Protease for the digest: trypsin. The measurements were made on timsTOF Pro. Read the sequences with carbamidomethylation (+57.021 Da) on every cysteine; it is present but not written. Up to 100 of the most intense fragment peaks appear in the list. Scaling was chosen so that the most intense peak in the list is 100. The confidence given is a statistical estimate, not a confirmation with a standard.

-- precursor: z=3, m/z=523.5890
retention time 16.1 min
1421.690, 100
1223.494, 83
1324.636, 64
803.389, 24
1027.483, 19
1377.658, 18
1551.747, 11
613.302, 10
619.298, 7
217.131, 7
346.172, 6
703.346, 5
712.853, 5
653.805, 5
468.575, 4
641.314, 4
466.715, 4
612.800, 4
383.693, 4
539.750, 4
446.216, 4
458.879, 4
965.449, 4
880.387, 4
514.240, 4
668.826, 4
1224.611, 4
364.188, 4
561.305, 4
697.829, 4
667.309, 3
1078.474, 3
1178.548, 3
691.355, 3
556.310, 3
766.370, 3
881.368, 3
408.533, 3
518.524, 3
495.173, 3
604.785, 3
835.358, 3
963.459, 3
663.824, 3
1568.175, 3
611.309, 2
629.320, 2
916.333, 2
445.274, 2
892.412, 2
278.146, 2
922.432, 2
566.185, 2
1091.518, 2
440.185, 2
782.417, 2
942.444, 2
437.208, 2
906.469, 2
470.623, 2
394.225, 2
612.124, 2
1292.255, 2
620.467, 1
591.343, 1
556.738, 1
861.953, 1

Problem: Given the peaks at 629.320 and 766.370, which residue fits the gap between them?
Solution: A residue mass of 137.059, that of histidine (H), matches the observed gap of 137.050.

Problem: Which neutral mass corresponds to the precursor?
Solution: 1567.745 Da, i.e. (m/z − 1.00728) × 3.

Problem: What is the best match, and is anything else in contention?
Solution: FPTPVSHNEDLANK
Certainty: 99%

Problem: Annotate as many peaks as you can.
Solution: [(217.131, "a2"), (346.172, "b3"), (383.693, "b7^2"), (408.533, "y11^3"), (445.274, "y4"), (514.240, "y9^2"), (611.309, "b6-H2O"), (619.298, "b11^2"), (629.320, "b6"), (653.805, "y12-H2O^2"), (766.370, "b7"), (803.389, "y7"), (922.432, "y8-H2O"), (1027.483, "y9"), (1324.636, "y12"), (1421.690, "y13")]